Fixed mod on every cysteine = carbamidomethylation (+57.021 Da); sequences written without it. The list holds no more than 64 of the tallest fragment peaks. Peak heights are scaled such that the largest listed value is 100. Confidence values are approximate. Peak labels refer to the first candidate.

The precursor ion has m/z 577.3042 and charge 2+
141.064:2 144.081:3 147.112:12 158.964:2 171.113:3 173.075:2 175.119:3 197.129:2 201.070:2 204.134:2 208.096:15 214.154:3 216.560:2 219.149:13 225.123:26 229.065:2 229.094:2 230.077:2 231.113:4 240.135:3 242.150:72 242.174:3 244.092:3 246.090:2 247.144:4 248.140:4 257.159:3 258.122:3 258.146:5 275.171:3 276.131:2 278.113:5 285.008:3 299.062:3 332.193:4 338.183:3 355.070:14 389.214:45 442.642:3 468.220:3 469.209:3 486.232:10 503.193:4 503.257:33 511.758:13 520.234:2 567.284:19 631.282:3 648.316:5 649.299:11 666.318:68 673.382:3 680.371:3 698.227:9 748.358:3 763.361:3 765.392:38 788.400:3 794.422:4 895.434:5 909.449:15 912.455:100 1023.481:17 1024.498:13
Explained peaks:
912.455: y8
242.150: b2
666.318: y6
389.214: b3
765.392: b6
503.257: y5
225.123: b2-NH3
1023.481: y9-NH3
219.149: internal FV-CO
147.112: y1
649.299: y6-NH3
486.232: y5-NH3
258.146: y2-NH3
895.434: y8-NH3
278.113: internal YN
247.144: internal FV
332.193: y3
257.159: y2-H2O
275.171: y2
748.358: b6-NH3
214.154: a2
229.094: internal NGG
Best hit: LQFVYNGGQK [very strong]
Modified residues: none | Calculated monoisotopic mass: 1152.5928 Da | Error: +0.9 ppm | Backbone bonds with an ion: 8 of 9 | From protein: Uncharacterized protein (B9G79_00790, A0A1Z3N447) | Measured neutral mass: 1152.594 Da

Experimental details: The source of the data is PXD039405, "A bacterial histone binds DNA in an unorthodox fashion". Conditions of this sample: organism: Bdellovibrio bacteriovorus; material: cells; extract: whole cell extract; method: Q Exactive, HCD, 120 min gradient. Proteins were digested with trypsin. Fragment ions were generated by HCD.